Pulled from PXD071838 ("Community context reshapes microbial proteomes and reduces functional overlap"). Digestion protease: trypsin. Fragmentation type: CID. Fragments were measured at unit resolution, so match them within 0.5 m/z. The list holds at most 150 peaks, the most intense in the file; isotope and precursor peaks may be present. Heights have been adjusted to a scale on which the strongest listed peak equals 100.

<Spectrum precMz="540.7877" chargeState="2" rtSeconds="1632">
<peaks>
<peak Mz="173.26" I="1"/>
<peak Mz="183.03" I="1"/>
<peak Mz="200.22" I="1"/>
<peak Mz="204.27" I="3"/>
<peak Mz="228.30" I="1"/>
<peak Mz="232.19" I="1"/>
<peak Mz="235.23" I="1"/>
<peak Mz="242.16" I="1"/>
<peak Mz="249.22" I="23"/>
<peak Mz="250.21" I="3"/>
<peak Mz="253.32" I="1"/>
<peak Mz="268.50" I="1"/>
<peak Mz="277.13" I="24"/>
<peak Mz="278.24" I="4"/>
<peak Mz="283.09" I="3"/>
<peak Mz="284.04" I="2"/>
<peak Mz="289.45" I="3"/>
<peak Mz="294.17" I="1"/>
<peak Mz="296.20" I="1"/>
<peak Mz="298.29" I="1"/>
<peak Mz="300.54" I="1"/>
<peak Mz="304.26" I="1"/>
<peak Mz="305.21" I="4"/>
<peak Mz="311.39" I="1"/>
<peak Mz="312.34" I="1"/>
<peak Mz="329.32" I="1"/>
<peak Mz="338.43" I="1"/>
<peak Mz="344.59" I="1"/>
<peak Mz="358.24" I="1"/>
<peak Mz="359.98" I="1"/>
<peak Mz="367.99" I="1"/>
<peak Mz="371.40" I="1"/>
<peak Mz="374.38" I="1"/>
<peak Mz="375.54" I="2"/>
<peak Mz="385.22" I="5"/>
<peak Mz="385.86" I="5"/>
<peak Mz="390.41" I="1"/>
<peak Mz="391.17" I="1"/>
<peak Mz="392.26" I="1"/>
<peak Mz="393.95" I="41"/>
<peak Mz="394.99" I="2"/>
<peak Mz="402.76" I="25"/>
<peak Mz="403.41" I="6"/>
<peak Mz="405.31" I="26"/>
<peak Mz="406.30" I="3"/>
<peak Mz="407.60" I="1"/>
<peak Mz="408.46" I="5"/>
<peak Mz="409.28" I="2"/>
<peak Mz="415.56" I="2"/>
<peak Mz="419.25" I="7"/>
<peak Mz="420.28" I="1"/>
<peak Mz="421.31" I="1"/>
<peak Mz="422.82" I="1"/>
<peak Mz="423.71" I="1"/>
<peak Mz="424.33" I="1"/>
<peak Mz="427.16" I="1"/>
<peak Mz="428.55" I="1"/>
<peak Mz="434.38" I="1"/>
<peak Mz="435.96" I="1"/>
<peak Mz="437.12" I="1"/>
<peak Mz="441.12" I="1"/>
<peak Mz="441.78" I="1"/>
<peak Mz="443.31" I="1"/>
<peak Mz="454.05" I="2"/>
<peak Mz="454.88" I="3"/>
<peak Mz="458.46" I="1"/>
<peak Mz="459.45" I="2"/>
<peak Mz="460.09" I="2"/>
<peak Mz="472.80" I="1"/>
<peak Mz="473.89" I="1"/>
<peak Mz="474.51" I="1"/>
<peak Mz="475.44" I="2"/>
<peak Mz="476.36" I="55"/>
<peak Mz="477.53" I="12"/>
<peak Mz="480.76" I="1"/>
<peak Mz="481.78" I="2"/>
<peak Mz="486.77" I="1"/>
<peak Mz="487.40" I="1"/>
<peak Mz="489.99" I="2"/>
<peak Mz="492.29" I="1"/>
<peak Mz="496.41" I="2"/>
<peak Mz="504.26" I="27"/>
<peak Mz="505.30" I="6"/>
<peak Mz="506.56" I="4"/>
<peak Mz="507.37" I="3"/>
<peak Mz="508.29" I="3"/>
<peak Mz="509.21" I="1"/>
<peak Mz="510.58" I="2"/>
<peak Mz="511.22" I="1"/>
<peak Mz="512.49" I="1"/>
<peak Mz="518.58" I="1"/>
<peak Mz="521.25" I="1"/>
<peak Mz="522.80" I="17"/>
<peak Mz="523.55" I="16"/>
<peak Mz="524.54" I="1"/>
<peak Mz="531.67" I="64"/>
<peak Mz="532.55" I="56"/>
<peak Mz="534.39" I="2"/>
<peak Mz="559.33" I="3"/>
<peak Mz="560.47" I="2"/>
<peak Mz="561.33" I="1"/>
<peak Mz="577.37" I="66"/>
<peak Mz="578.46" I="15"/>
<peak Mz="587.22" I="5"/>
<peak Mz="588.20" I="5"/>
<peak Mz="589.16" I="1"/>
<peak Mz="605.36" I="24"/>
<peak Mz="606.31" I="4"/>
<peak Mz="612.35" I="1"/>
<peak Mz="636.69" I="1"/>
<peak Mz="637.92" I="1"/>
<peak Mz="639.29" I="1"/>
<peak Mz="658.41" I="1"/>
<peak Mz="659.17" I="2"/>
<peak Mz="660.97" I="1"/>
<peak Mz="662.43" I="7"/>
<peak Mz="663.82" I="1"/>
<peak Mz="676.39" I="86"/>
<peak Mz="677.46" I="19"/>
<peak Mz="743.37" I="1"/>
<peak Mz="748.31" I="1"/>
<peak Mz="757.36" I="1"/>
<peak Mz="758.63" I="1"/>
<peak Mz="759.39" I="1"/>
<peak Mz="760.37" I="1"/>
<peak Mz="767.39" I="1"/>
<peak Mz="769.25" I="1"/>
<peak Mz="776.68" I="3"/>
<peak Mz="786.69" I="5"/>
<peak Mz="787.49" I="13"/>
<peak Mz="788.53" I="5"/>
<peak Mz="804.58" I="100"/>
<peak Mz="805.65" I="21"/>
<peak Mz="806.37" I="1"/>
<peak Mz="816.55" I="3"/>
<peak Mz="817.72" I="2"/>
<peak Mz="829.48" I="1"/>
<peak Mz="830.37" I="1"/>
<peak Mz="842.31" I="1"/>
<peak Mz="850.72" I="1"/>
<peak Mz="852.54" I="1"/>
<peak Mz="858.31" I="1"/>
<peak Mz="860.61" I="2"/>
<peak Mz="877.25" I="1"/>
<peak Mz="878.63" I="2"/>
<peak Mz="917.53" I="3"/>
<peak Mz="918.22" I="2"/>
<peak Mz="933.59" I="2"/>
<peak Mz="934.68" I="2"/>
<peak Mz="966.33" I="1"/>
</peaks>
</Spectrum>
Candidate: YLQVTGNTGK
Reliability: 99%
PTMs: none; Chemical formula: C47H77N13O16; Explained intensity: 71%; Cleavages seen: 7 of 9; From protein: Arabinoxylan arabinofuranohydrolase (SAMN02745229_01657, A0A1M5YP39); Position in protein: 537-546; Species: Butyrivibrio fibrisolvens; Measured neutral mass: 1079.561 Da
Identified fragments: 204.27 is y2+ | 305.21 is y3+ | 419.25 is y4+ | 476.36 is y5+ | 577.37 is y6+ | 676.39 is y7+ | 804.58 is y8+ | 402.76 is y8++ | 277.13 is b2+ | 405.31 is b3+ | 504.26 is b4+ | 605.36 is b5+ | 662.43 is b6+ | 559.33 is y6-H2O+ | 787.49 is y8-NH3+ | 393.95 is y8-H2O++ | 249.22 is a2+ | 531.67 is p-H2O++ | 406.30 is b3+ isotope | 420.28 is y4+ isotope | 477.53 is y5+ isotope | 505.30 is b4+ isotope | 578.46 is y6+ isotope | 606.31 is b5+ isotope | 677.46 is y7+ isotope | 788.53 is y8-NH3+ isotope | 805.65 is y8+ isotope